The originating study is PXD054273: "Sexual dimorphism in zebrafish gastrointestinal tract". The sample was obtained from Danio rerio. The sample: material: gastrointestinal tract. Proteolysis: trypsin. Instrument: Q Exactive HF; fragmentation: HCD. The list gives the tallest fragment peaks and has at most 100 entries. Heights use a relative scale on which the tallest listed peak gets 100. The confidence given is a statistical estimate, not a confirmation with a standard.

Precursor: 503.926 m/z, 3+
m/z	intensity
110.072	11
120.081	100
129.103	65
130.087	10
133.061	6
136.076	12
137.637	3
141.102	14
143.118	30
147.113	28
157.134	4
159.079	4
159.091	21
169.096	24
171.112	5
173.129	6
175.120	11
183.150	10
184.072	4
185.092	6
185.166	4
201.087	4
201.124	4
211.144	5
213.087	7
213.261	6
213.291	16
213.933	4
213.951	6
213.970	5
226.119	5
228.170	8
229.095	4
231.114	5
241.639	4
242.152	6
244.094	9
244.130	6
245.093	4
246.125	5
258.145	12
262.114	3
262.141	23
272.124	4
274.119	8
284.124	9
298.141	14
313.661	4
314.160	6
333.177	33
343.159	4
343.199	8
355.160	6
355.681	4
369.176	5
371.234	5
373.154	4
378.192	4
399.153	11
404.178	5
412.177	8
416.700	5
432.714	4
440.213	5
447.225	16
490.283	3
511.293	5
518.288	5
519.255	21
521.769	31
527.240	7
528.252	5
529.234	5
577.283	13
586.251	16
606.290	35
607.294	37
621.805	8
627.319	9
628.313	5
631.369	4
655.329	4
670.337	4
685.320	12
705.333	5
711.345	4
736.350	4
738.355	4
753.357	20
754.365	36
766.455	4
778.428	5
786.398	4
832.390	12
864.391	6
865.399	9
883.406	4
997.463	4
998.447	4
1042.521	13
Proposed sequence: GIPAEPLFVGH[Carbamidomethyl]C[Carbamidomethyl]R
Estimated confidence: fairly confident
Theoretical neutral mass: 1508.7558 Da
Intensity explained: 29%
Backbone bonds with an ion: 8 of 12
Protein's organism: Danio rerio
Precursor neutral mass: 1508.756 Da
Labelled peaks: immonium H = 110.07, immonium F = 120.08, a2+ = 143.12, b2+ = 171.11, y1+ = 175.12, internal PAE = 298.14, y5++ = 343.16, y6++ = 416.70, y11+++ = 447.23, y8++ = 521.77, y3+ = 529.23, y9-H2O++ = 577.28, y4+ = 586.25, y10++ = 621.81, y11++ = 670.34, y5+ = 685.32, y6+ = 832.39, y8+ = 1042.52